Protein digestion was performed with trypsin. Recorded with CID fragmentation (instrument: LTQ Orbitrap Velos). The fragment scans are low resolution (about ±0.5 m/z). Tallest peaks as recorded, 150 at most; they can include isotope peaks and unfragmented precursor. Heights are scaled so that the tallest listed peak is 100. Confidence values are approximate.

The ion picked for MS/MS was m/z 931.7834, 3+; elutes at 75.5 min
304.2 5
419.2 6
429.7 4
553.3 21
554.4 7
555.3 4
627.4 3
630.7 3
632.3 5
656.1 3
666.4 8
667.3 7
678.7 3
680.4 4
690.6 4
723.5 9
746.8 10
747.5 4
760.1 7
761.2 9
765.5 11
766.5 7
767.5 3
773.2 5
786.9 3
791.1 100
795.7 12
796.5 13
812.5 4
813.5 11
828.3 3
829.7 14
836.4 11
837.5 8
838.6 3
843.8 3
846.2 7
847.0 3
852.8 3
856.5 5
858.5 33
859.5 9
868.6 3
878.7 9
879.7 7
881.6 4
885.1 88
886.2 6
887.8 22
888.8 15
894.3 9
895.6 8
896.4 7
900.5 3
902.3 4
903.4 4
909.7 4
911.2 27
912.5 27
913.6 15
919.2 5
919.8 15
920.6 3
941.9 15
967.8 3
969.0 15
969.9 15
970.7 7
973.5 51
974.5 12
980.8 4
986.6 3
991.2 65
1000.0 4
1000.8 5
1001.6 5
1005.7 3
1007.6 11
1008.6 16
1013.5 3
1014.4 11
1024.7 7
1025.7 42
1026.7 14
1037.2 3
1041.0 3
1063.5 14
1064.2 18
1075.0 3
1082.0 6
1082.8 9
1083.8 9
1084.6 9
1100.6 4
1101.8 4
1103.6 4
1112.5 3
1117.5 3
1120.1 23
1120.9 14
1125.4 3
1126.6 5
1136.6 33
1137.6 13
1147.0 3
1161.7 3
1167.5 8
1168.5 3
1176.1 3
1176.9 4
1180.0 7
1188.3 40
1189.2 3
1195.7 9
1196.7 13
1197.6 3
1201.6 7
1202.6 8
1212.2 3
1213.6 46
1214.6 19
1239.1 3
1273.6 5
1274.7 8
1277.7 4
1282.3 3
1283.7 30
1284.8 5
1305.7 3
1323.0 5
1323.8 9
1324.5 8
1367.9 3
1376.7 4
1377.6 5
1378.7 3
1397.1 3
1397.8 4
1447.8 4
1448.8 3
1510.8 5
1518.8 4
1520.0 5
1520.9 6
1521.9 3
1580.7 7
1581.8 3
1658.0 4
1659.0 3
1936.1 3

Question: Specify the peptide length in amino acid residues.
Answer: It has 25 residues.

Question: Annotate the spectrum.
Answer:
y2 +ER 304.2
y3 +D 419.2
y5 +NV 632.3
y7 +PE 858.5
y8 +D 973.5
y9 +Y 1136.6
y13 1580.7
y13^2 791.1
y14^2 +M 856.5
y15^2 +G 885.1
y16^2 +I 941.9
y17^2 +V 991.2
b6 627.4
b8 +SV 813.5
b9 +V 912.5
b10 +I 1025.7
b11 +G 1082.8
b12 +M 1213.6
b14 +PS 1397.8
b15 +L 1510.8
b16 +F 1658.0
b16^2 829.7
b17^2 +Y 911.2
b18 +D 1936.1
b22^2 1188.3
y23-H2O^2 1274.7
b8-NH3 796.5
b10-H2O 1007.6
b10-NH3 1008.6
b12-H2O 1195.7
b12-NH3 1196.7
y10 or y23^2 1283.7
y7 M+1 859.5
b9 M+1 913.6
y8 M+1 974.5
b10 M+1 1026.7
y9 M+1 1137.6
b12-NH3 M+1 1197.6
b12 M+1 1214.6
y13 M+1 1581.8
b16 M+1 1659.0

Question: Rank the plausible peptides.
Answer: {"NIGNDISVVIGMPSLFYDPENVDER": "99%"}

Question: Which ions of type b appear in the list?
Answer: b6, b8, b9, b10, b11, b12, b14, b15, b16, b17, b18 and b22.

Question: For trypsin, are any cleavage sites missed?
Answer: No, none.

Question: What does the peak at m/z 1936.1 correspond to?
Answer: m/z 1936.1 is labelled b18, which refers to the first 18 residues (NIGNDISVVIGMPSLFYD), charge 1+.

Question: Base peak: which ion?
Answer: The identity of the m/z 791.1 peak is y13^2: the last 13 residues (PSLFYDPENVDER), charge 2+.